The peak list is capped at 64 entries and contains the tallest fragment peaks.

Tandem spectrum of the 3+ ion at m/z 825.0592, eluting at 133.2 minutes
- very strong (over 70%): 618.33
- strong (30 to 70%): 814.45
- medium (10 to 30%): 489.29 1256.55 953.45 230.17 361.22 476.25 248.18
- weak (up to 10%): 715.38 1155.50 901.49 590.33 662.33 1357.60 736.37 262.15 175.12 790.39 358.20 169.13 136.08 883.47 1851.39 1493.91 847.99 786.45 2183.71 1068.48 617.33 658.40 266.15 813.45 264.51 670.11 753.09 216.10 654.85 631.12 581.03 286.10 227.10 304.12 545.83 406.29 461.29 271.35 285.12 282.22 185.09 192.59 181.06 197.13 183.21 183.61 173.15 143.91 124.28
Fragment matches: 175.12: y1 +R, 262.15: y2 +S, 361.22: y3 +V, 476.25: y4 +D, 662.33: y5 +W, 790.39: y6 +Q, 953.45: y7 +Y, 1068.48: y8 +D, 1155.50: y9 +S, 1256.55: y10 +T, 1357.60: y11 +T, 489.29: b3 +[+229.1629]-STA, 618.33: b4 +E, 715.38: b5 +P, 814.45: b6 +V, 901.49: b7 +S, 883.47: b7-H2O, 461.29: a3, 590.33: a4, 786.45: a6, 169.13: internal PV-CO, 197.13: internal PV, 216.10: internal SQ, 227.10: internal EP, 286.10: internal TSD-H2O, 304.12: internal TSD, 136.08: immonium Y, 230.17: whole tag
Rank 1: [+229.1629]-STAEPVSQSTTSDYQWDVSR (0.99)
Theoretical neutral mass: 2472.1608 Da
Bonds covered: 16 of 19
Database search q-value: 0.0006
Species: Homo sapiens
Residues whose order the peaks leave open: S1-A3, Q8-S9

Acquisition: Sample organism: Homo sapiens. Proteins were cut into peptides with trypsin. The peptide ions were fragmented by HCD; the mass spectrometer was Q Exactive.